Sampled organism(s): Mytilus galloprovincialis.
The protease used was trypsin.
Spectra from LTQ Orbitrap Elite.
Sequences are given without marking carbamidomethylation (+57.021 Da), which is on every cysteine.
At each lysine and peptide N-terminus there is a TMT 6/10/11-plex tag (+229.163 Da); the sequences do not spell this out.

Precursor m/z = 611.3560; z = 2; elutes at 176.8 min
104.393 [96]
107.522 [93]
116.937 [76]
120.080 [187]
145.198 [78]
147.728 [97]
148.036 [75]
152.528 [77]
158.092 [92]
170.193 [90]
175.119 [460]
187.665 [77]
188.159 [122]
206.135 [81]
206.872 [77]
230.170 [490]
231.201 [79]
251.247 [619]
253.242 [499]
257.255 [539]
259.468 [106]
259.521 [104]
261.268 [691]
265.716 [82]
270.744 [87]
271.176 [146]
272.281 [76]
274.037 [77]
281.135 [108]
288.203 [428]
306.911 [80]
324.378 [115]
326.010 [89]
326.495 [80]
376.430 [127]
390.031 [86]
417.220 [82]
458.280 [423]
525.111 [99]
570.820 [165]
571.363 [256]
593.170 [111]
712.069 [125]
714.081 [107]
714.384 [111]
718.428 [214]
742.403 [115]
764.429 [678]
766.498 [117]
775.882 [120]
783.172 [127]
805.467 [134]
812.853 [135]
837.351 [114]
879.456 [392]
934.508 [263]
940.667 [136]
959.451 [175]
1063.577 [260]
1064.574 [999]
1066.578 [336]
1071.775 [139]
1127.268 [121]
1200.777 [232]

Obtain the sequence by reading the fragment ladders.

Precursor neutral mass is 1220.697 Da (m/z 611.3560, charge state 2+).

The y ladder begins at 19.018 (water plus a proton) and is read from the C-terminus:
y1 175.119: +156.101 = R
y2 288.203: +113.084 = L/I
y ion 764.429: +476.226 = unidentified residues
y ion 879.456: +115.027 = D
Last y -> MH+ (whole peptide): 342.25 = L/I with the terminal +229.16

b ions in order from the N-terminus, measured from a proton (1.007):
b2 458.280: +457.273 = a gap that could be D + L/I, or E + V, or M + P, after taking off the terminal +229.16
b3 571.363: +113.083 = L/I
b4 718.428: +147.065 = F
b5 805.467: +87.039 = S
b6 934.508: +129.041 = E
Last b ion to MH+ minus water: 269.19 = a gap that could be L/I + R

The matched sequence, LDLFSELR, has a theoretical mass of 1220.697 Da. The masses do not tell L from I, so that choice is not read from the ladders.

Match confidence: high, 99%
Fragment assignments:
120.080 → immonium F
158.092 → y1-NH3
175.119 → y1
230.170 → whole tag
271.176 → y2-NH3
288.203 → y2
458.280 → b2
571.363 → b3
718.428 → b4
764.429 → y6
805.467 → b5
879.456 → y7
934.508 → b6